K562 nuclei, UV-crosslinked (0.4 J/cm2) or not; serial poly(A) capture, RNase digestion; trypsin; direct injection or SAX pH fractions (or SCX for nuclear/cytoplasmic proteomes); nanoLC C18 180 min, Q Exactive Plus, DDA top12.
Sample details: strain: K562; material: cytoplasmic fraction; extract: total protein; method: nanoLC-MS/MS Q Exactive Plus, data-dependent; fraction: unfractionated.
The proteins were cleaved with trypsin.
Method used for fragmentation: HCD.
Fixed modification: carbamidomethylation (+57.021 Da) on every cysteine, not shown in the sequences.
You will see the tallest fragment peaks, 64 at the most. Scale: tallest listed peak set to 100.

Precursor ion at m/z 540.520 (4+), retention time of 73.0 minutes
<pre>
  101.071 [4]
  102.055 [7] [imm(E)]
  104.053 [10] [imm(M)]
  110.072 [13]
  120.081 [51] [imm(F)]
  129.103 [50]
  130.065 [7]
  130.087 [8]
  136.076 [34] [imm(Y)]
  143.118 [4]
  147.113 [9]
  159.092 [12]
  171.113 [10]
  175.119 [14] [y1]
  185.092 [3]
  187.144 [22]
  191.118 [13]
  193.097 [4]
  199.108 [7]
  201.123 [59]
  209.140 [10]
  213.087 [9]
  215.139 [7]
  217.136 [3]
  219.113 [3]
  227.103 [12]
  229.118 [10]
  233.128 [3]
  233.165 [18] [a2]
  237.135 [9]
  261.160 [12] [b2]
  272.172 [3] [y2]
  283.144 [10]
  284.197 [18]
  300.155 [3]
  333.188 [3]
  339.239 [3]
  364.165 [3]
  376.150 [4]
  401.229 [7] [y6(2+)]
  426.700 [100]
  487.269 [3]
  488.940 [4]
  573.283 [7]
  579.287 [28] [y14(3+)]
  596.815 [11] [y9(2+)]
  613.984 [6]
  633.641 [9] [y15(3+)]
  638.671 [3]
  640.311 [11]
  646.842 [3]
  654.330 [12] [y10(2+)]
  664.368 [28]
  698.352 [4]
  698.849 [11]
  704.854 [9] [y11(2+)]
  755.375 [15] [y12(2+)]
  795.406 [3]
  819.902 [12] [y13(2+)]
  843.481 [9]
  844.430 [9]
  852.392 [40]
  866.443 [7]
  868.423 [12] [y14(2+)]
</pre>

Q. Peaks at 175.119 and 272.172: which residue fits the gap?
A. gap=97.053; residue=proline (P); residue mass=97.053

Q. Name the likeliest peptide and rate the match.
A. IFYPETTDIYDRKNMPR, 99%

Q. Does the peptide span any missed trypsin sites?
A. After R12 and K13; 2 in total.

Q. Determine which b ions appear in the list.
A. b2.

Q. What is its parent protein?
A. Ras GTPase-activating-like protein IQGAP1 (IQGAP1, P46940), residues 131 to 147.

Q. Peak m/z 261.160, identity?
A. Peak m/z 261.160 -> b2: the first 2 residues (IF), charge 1+.